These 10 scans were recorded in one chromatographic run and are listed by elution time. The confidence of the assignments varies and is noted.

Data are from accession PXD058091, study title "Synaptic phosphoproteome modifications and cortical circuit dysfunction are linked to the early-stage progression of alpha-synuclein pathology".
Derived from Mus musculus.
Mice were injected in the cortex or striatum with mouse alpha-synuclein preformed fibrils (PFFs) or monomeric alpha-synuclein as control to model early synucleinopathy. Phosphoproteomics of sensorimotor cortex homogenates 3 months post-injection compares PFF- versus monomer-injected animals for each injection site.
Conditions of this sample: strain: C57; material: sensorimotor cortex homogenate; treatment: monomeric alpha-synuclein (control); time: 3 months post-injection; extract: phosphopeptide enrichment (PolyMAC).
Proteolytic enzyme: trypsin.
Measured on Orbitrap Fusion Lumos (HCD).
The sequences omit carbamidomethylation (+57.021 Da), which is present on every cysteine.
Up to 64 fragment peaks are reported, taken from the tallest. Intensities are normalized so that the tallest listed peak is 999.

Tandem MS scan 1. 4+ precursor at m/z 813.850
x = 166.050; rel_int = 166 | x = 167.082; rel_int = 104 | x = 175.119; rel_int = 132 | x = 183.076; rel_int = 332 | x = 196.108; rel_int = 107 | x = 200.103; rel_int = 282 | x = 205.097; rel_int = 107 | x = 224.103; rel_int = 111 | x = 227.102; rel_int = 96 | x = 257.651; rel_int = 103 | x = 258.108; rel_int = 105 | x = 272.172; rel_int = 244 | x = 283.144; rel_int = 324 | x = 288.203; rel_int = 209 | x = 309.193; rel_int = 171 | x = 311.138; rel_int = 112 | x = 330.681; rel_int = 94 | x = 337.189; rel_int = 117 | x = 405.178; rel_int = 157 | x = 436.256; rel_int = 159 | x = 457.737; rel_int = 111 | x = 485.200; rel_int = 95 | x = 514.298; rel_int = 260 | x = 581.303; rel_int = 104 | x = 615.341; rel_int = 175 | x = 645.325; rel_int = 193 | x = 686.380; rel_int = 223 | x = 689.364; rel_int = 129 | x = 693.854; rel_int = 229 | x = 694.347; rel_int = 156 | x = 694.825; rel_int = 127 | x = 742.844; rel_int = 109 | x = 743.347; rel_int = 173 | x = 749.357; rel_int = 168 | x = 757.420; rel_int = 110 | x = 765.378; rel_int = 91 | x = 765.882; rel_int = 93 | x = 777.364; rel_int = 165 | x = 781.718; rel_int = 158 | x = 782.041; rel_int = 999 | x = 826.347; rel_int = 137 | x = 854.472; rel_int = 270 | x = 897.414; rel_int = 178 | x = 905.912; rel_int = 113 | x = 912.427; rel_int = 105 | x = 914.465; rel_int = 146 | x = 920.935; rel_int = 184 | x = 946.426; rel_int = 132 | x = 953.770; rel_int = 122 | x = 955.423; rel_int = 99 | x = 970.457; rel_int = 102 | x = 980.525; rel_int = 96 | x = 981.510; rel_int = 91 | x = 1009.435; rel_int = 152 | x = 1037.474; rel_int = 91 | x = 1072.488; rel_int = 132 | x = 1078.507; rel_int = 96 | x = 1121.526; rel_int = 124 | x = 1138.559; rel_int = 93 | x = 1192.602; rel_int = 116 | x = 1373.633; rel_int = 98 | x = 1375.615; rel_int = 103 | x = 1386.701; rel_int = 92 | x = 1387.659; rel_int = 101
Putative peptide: AQPSDNAPEKGNKS[Phospho]PS[Phospho]PPPDGS[Phospho]PAATPEIR
P(correct): 65%
Close rivals: AQPS[Phospho]DNAPEKGNKSPS[Phospho]PPPDGS[Phospho]PAATPEIR 10%; another sequence or form 25%
Explained peaks for the leading candidate:
183.076,b2-NH3+
200.103,b2+
854.472,y8+
514.298,y4+
693.854,y14-H3PO4++
686.380,y6+
288.203,y2+
645.325,y13-H3PO4++
615.341,y5+
743.347,y14++ isotope
826.347,y15++
175.119,y1+
1192.602,y12-H3PO4+
757.420,y7+
742.844,y14++
257.651,y4++
980.525,y10-H3PO4+
485.200,internal PSDNA
1386.701,y14-H3PO4+

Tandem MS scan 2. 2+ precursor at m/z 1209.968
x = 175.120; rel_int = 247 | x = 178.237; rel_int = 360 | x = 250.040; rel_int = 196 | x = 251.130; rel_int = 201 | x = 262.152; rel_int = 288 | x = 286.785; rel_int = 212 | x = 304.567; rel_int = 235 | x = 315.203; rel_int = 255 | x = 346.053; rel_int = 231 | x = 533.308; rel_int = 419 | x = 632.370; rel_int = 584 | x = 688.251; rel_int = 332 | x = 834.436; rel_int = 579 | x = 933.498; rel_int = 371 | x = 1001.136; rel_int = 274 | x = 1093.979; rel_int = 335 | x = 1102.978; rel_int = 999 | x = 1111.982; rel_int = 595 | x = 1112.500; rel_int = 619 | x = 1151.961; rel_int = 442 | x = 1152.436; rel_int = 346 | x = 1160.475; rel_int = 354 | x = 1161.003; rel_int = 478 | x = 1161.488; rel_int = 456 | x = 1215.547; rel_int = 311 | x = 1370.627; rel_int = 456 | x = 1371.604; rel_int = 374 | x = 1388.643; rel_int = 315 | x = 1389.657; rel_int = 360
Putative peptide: SCDNASAKSS[Phospho]DS[Phospho]DVSDVSAISR via the M+1 peak
P(correct): 20%
Close rivals: SCDNASAKS[Phospho]SDS[Phospho]DVSDVSAISR via the M+1 peak 20%; S[Phospho]CDNASAKSSDS[Phospho]DVSDVSAISR via the M+1 peak 15%; S[Phospho]CDNASAKSS[Phospho]DSDVSDVSAISR via the M+1 peak 10%; another sequence or form 35%
Explained peaks for the leading candidate:
632.370,y6+
834.436,y8+
533.308,y5+
933.498,y9+
1160.475,parent-H3PO4++
688.251,b7-H2O+
1215.547,y11+
262.152,y2+
175.120,y1+

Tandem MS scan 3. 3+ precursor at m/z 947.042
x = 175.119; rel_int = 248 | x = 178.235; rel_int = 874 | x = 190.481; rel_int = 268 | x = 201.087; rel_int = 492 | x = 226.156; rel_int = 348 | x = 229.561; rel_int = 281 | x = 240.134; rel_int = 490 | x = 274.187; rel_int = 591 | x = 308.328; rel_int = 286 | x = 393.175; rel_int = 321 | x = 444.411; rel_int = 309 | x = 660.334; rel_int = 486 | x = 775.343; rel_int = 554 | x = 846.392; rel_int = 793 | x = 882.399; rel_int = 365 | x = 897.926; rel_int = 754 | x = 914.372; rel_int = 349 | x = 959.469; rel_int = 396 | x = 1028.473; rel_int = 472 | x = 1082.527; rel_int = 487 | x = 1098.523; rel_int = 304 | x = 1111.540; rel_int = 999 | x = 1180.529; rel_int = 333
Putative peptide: AEGYEKT[Phospho]DDVS[Phospho]EKTS[Phospho]LADQEEVR
P(correct): 15%
Close rivals: AEGYEKT[Phospho]DDVS[Phospho]EKT[Phospho]SLADQEEVR 10%; AEGY[Phospho]EKTDDVS[Phospho]EKTS[Phospho]LADQEEVR 10%; AEGYEKTDDVS[Phospho]EKT[Phospho]S[Phospho]LADQEEVR 10%; another sequence or form 55%
Explained peaks for the leading candidate:
846.392,y7+
274.187,y2+
201.087,b2+
660.334,y5+
959.469,y8+
914.372,parent-H3PO4+++
175.119,y1+

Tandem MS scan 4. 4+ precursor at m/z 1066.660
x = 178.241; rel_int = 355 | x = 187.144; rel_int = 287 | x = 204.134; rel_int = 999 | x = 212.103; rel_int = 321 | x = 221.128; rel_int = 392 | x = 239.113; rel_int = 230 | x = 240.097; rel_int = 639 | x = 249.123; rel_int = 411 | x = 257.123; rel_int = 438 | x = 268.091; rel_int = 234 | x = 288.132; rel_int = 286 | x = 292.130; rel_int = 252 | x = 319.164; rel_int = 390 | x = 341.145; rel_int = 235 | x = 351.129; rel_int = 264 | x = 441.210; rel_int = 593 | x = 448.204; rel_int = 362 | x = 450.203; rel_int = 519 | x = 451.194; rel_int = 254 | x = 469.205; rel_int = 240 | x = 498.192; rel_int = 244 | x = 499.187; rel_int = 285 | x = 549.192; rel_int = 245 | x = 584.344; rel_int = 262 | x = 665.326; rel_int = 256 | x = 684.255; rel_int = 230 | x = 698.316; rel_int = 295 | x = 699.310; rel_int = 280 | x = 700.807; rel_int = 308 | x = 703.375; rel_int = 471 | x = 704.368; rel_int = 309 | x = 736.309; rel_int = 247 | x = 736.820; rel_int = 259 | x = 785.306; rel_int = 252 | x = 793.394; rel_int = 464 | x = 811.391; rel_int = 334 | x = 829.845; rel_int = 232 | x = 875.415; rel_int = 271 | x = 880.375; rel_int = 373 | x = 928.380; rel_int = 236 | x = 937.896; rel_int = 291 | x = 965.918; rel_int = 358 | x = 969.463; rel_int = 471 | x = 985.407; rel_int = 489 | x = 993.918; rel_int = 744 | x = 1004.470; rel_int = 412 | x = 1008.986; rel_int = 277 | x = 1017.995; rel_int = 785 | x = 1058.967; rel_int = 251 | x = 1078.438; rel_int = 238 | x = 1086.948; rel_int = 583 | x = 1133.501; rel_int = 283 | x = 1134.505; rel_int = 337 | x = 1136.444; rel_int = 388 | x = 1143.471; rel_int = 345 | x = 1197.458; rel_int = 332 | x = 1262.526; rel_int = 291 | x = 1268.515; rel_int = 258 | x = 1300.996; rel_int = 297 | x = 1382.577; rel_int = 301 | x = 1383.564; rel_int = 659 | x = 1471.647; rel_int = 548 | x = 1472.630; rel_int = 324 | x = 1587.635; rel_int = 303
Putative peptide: FTGYQTIQQQS[Phospho]SSETEGEGGNTADAS[Phospho]S[Phospho]EEEGDRVEDGK
P(correct): 15%
Close rivals: FTGYQTIQQQSS[Phospho]SETEGEGGNTADAS[Phospho]S[Phospho]EEEGDRVEDGK 15%; FTGYQTIQQQSSS[Phospho]ETEGEGGNTADAS[Phospho]S[Phospho]EEEGDRVEDGK 15%; FTGYQTIQQQSSSET[Phospho]EGEGGNTADAS[Phospho]S[Phospho]EEEGDRVEDGK 10%; another sequence or form 45%
Explained peaks for the leading candidate:
204.134,y2+
441.210,a4+
703.375,y6+
793.394,b7-H2O+
1004.470,y9+
249.123,b2+
221.128,a2+
319.164,y3+
448.204,y4+
1134.505,y10+ isotope
811.391,b7+
698.316,b6+
1262.526,y11+
288.132,b3-H2O+
1133.501,y10+
875.415,y8+
451.194,b4-H2O+
785.306,y14-H3PO4++
469.205,b4+

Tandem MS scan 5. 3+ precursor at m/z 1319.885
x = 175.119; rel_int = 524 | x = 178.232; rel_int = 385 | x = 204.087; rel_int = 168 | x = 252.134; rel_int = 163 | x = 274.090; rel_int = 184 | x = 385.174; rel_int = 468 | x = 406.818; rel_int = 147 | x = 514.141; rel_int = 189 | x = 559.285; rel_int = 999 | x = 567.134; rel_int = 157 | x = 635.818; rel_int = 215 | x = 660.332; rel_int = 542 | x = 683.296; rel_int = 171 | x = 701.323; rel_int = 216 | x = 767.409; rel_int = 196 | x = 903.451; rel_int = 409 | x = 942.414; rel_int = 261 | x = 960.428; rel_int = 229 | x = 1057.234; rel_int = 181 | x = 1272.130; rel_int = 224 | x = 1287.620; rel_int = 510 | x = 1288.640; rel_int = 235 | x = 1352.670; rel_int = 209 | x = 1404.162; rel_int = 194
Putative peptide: SATPATDGSATPATDGS[Phospho]VT[Phospho]PATDGSIT[Phospho]PATDGSVTPATDR
P(correct): 25%
Close rivals: SATPATDGSATPATDGSVT[Phospho]PAT[Phospho]DGSIT[Phospho]PATDGSVTPATDR 15%; SATPATDGSATPATDGS[Phospho]VT[Phospho]PATDGS[Phospho]ITPATDGSVTPATDR 5%; another sequence or form 55%
Explained peaks for the leading candidate:
559.285,y5+
660.332,y6+
175.119,y1+
1287.620,y13+
385.174,internal PATD
903.451,y9+
942.414,b11-H2O+
960.428,b11+
683.296,b8-H2O+

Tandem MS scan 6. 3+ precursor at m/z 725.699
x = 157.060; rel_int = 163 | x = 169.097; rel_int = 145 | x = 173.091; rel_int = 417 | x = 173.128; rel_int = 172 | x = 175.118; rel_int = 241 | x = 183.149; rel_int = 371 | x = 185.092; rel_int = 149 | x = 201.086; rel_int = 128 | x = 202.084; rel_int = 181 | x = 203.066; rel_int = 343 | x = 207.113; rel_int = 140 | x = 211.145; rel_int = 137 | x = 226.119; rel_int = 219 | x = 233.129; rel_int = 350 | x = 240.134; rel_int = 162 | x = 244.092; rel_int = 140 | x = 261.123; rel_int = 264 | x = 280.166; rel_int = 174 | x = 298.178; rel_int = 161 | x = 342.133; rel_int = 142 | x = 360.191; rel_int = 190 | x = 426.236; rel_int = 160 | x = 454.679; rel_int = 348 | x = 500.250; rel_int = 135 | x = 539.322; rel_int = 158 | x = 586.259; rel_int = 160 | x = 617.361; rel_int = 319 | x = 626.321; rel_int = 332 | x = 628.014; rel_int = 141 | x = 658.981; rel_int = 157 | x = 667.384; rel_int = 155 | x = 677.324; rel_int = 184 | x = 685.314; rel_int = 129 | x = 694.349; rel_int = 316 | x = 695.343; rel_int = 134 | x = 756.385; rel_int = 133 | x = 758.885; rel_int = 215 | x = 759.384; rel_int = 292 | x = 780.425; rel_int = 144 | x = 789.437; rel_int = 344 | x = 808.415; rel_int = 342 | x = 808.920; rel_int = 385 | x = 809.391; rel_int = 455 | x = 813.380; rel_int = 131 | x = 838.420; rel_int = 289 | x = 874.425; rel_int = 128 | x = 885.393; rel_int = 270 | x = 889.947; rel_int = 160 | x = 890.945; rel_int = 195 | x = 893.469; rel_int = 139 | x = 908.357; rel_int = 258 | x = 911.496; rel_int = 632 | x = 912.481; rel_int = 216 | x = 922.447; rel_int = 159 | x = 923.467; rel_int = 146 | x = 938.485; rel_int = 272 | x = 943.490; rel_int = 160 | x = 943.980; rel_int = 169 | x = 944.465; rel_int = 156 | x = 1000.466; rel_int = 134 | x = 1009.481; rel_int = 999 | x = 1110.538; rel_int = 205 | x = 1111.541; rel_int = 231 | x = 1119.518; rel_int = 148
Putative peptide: ESLAPPGRDEVPS[Phospho]SLLGRGR via the M+2 peak
P(correct): 30%
Close rivals: ESLAPPGRDEVPSS[Phospho]LLGRGR via the M+2 peak 10%; another sequence or form 60%
Explained peaks for the leading candidate:
789.437,y15-H3PO4++
808.415,b8+
759.384,b15-H3PO4++
838.420,y15++
175.118,y1+
922.447,y17++
923.467,b9+

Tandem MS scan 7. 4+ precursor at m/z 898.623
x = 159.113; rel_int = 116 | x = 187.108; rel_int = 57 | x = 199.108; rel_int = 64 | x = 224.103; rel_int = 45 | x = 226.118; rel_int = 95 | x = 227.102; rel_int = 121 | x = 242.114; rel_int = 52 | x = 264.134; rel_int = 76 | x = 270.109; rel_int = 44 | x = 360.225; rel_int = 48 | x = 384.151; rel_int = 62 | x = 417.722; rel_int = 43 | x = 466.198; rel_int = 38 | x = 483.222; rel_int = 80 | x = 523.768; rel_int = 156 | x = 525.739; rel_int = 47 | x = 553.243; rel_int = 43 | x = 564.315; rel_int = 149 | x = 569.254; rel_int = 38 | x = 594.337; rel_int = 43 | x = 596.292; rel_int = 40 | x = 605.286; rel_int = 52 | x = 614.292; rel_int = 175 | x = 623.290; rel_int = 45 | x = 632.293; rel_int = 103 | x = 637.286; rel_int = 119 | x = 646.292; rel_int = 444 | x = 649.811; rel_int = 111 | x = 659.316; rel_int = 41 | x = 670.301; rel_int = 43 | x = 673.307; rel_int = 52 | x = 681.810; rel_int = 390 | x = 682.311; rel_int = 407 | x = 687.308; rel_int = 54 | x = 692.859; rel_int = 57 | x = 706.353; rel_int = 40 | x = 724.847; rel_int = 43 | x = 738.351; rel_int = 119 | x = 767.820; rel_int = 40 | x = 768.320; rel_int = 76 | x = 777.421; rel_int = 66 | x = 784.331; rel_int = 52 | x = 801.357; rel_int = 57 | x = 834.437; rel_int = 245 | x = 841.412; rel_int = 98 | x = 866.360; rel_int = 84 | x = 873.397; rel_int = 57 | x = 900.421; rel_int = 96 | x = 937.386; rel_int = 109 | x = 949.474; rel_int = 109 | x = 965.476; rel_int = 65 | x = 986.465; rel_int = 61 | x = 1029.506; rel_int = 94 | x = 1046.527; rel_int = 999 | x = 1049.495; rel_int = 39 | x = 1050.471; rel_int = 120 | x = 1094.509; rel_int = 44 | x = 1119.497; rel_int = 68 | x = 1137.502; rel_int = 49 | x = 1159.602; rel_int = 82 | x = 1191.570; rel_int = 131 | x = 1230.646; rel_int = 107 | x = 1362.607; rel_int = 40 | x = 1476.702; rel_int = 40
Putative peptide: GPSSQEDES[Phospho]GGLEDSPDRGACSTPEMPQFESVK via the M+1 peak
P(correct): 20%
Close rivals: GPSS[Phospho]QEDESGGLEDSPDRGACSTPEMPQFESVK via the M+1 peak 15%; GPSSQEDESGGLEDS[Phospho]PDRGACSTPEMPQFESVK via the M+1 peak 10%; another sequence or form 55%
Explained peaks for the leading candidate:
682.311,y12-NH3++ isotope
681.810,y12-NH3++
834.437,y7+
1191.570,y10+
1119.497,y20++
965.476,y8+
242.114,b3+
224.103,b3-H2O+
1094.509,y9+
417.722,y7++
596.292,y10++

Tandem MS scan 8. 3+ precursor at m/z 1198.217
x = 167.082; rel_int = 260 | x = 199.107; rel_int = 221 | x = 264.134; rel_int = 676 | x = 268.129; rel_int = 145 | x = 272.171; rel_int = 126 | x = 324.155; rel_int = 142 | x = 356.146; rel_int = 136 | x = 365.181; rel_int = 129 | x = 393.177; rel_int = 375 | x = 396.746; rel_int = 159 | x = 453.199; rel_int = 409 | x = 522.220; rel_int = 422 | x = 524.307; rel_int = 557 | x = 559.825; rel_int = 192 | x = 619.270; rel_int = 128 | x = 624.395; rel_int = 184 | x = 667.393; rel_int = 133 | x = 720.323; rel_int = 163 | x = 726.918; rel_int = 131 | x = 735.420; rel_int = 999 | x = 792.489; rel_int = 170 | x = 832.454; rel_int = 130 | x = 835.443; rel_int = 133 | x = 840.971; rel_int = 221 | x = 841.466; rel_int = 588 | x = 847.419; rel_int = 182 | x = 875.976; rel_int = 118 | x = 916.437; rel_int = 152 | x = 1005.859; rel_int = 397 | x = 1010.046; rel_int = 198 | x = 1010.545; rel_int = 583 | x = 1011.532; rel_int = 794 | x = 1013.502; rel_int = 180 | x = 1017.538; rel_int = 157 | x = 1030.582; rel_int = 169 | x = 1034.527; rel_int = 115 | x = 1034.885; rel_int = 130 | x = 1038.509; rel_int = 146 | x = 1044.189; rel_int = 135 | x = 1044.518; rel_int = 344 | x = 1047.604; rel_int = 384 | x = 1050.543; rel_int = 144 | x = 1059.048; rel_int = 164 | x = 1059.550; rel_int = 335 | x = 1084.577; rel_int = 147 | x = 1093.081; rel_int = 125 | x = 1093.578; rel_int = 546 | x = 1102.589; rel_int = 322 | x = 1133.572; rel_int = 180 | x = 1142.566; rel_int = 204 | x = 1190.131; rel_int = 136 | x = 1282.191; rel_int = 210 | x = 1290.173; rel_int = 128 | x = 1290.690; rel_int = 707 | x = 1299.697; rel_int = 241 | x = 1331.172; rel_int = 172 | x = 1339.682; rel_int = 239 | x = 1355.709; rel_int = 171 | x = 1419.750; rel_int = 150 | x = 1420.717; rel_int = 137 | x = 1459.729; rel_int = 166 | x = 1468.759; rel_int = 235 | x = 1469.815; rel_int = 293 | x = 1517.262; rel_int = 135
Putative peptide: TPS[Phospho]PPEEPSPLPS[Phospho]PTAS[Phospho]PNHTLAPASPAPVRPR
P(correct): 40%
Close rivals: TPS[Phospho]PPEEPS[Phospho]PLPSPTAS[Phospho]PNHTLAPASPAPVRPR 25%; TPS[Phospho]PPEEPSPLPS[Phospho]PT[Phospho]ASPNHTLAPASPAPVRPR 10%; TPS[Phospho]PPEEPS[Phospho]PLPSPT[Phospho]ASPNHTLAPASPAPVRPR 5%; another sequence or form 20%
Explained peaks for the leading candidate:
735.420,y14++
524.307,y10++
453.199,internal PPEE
1047.604,y10+
1059.550,y20++ isotope
199.107,b2+
840.971,y16++
1010.046,y20-H3PO4++
559.825,y11++
624.395,y5+
792.489,y7+
1030.582,y10-NH3+
1059.048,y20++
720.323,b7-H3PO4+
396.746,y7++
268.129,b3-H3PO4+
324.155,internal PPE
356.146,internal PEE
832.454,y16-NH3++
365.181,b4-H3PO4+
272.171,y2+

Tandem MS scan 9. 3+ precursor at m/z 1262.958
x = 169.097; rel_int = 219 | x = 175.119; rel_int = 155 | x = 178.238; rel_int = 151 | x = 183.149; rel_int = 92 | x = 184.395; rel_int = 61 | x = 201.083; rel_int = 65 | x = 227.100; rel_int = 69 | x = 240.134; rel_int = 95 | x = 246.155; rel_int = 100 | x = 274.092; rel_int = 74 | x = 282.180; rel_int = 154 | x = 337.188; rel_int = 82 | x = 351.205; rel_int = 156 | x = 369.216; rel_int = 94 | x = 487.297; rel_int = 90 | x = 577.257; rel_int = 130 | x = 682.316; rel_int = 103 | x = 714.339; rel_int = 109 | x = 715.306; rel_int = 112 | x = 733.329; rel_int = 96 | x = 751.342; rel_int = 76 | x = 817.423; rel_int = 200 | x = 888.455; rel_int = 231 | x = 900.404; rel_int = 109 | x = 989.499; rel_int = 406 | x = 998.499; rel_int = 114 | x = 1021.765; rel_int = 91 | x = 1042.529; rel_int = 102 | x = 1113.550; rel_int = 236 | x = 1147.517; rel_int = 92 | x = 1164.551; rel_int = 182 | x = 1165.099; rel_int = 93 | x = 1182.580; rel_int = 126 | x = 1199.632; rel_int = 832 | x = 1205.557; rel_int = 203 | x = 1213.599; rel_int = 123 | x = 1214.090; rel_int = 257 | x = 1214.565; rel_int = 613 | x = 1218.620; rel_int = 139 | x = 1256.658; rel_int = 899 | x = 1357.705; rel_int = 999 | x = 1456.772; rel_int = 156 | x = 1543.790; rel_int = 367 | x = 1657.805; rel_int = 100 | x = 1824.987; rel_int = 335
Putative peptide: TTAGTYSS[Phospho]PPPASYSTLQAPALSVTGPITANSEQIAR via the M+1 peak
P(correct): 35%
Close rivals: TTAGTYSSPPPAS[Phospho]YSTLQAPALSVTGPITANSEQIAR via the M+1 peak 10%; TTAGTYSSPPPASYS[Phospho]TLQAPALSVTGPITANSEQIAR via the M+1 peak 10%; TTAGTYSSPPPASY[Phospho]STLQAPALSVTGPITANSEQIAR via the M+1 peak 10%; another sequence or form 35%
Explained peaks for the leading candidate:
1357.705,y13+
1256.658,y12+
1199.632,y11+
989.499,y9+
1543.790,y15+
1824.987,y18+
888.455,y8+
169.097,internal PA
817.423,y7+
1456.772,y14+
175.119,y1+
282.180,internal PAL
577.257,b6-H2O+
246.155,y2+
240.134,internal APA
487.297,y4+

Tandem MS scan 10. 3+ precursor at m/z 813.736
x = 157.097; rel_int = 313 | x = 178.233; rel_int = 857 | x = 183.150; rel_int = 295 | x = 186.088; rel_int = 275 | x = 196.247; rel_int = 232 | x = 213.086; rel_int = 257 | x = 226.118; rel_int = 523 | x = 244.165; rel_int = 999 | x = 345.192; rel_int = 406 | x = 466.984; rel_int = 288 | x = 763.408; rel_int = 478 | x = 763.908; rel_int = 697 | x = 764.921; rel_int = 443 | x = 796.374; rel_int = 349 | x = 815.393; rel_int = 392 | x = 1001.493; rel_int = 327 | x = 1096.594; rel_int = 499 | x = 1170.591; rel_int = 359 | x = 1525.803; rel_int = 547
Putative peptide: GVS[Phospho]FGSGQLPPYDHLFEVALPK via the M+1 peak
P(correct): 30%
Close rivals: GVSFGS[Phospho]GQLPPYDHLFEVALPK via the M+1 peak 25%; another sequence or form 45%
Explained peaks for the leading candidate:
244.165,y2+
763.908,y13++ isotope
1525.803,y13+
226.118,b3-H3PO4+
763.408,y13++
815.393,b9-H3PO4+
157.097,b2+